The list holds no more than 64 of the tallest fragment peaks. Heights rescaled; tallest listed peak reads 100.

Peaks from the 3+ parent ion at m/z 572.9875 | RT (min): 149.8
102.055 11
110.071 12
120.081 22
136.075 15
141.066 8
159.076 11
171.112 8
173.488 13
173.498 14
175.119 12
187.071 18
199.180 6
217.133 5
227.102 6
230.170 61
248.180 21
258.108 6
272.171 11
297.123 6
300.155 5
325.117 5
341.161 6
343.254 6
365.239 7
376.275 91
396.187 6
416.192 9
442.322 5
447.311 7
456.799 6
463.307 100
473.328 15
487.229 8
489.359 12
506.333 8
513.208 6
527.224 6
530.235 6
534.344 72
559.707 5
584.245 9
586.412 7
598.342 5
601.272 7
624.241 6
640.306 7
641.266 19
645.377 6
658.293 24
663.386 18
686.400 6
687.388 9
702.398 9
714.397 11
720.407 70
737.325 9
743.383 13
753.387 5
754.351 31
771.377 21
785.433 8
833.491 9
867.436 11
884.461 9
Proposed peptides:
1. NPFGNAGLLLGEASK(tmt) - firm
Mods: a TMT 6/10/11-plex tag on K15
Calculated mass: 1715.9409 Da
Explained intensity: 71%
Cleavages seen: 11 of 14
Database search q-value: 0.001
From protein: Very long-chain specific acyl-CoA dehydrogenase, mitochondrial (ACADVL, A0A0B8RTA8)
Position in protein: 490-504
Residues whose order the peaks leave open: N1-G4
Fragment ions:
102.055 11 imm E
110.071 12 ?
120.081 22 imm F
136.075 15 ?
141.066 8 internal-AS-H2O
159.076 11 internal-AS
171.112 8 internal-GL
173.488 13 ?
173.498 14 ?
175.119 12 ?
187.071 18 internal-GE
199.180 6 ?
217.133 5 ?
227.102 6 ?
230.170 61 cleaved tag
248.180 21 ?
258.108 6 internal-GEA
272.171 11 ?
297.123 6 ?
300.155 5 internal-LGE
325.117 5 ?
341.161 6 b3-H2O
343.254 6 ?
365.239 7 ?
376.275 91 y1
396.187 6 ?
416.192 9 b4
442.322 5 ?
447.311 7 ?
456.799 6 ?
463.307 100 y2
473.328 15 ?
487.229 8 internal-PFGNA
489.359 12 ?
506.333 8 ?
513.208 6 b5-NH3
527.224 6 ?
530.235 6 b5
534.344 72 y3
559.707 5 ?
584.245 9 b6-NH3
586.412 7 ?
598.342 5 ?
601.272 7 b6
624.241 6 ?
640.306 7 ?
641.266 19 b7-NH3
645.377 6 y4-H2O
658.293 24 b7
663.386 18 y4
686.400 6 ?
687.388 9 ?
702.398 9 y5-H2O
714.397 11 ?
720.407 70 y5
737.325 9 ?
743.383 13 a8
753.387 5 ?
754.351 31 b8-NH3
771.377 21 b8
785.433 8 ?
833.491 9 y6
867.436 11 b9-NH3
884.461 9 b9

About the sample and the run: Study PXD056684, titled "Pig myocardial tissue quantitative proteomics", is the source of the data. The sample was sourced from Sus scrofa domesticus. The protease here was trypsin. Instrument used: Orbitrap Fusion. Fragmentation used: HCD.